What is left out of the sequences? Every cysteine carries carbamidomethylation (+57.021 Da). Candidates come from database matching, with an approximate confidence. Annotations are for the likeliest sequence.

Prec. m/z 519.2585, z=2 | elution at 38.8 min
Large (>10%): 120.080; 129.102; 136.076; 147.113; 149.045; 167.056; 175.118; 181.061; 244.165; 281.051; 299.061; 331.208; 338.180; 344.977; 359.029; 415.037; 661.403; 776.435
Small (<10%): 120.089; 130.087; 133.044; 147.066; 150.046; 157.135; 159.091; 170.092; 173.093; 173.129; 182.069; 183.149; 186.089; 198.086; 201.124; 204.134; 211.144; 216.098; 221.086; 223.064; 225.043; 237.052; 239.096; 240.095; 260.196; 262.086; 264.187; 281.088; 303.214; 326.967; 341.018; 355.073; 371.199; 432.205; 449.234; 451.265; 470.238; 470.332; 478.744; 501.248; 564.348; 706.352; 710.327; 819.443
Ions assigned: 175.118 y1 +R | 338.180 y2 +Y | 451.265 y3 +I | 564.348 y4 +L | 661.403 y5 +P | 331.208 y5(2+) | 776.435 y6 +D | 262.086 b2 +NM(+15.99) | 198.086 b2-64 | 136.076 imm(Y)
Peptide: NM(+15.99)DPLIYR (confident)
Chemical formula: C45H72N12O14S | Mass error: +1.2 ppm | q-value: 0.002 | Observed mass: 1036.502 Da

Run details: Digestion of the proteins employed trypsin. Spectrometer: Q Exactive HF.